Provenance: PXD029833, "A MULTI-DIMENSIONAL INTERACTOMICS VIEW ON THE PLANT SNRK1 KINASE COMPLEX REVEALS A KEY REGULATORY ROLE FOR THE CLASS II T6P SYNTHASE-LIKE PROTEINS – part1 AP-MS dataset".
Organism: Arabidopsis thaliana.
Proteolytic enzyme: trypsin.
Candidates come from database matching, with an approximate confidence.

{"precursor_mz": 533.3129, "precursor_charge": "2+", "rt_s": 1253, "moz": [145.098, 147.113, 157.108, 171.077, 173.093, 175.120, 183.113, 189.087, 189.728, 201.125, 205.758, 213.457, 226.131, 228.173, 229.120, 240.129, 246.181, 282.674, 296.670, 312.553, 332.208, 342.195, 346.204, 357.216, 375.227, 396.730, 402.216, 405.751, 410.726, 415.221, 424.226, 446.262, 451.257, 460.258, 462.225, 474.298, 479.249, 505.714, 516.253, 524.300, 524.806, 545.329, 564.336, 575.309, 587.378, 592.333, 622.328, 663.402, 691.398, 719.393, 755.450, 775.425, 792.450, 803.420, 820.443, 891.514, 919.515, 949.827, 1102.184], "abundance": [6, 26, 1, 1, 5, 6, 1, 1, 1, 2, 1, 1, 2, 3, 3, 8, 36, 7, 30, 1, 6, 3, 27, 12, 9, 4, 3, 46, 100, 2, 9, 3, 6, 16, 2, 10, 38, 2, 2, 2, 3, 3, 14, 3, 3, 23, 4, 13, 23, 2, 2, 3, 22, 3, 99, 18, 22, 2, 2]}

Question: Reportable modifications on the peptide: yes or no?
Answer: No reportable modification.

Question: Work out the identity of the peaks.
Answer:
- 410.726: b7^2
- 820.443: b7
- 479.249: b4
- 246.181: y2
- 296.670: b5^2
- 346.204: b6^2
- 147.113: y1
- 691.398: b6
- 592.333: b5
- 792.450: a7
- 919.515: b8
- 891.514: y8-H2O
- 460.258: b8^2
- 564.336: a5
- 663.402: a6
- 357.216: y3-H2O
- 474.298: y4
- 375.227: y3
- 240.129: b4^2
- 451.257: b8-H2O^2
- 402.216: b7-NH3^2
- 446.262: y8-H2O^2
- 229.120: internal-VE
- 524.806: prec-NH3^2
- 803.420: b7-NH3
- 575.309: b5-NH3
- 587.378: y5
- 228.173: y2-H2O
- 462.225: b4-NH3
- 201.125: internal-VE-CO

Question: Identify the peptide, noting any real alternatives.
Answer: RGQHIVEVK
Confidence in the match: firm

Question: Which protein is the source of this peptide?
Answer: Probable alpha,alpha-trehalose-phosphate synthase [UDP-forming] 11 (TPS11, Q9ZV48), residues 736 to 744; number of other genes with the same peptide: 9.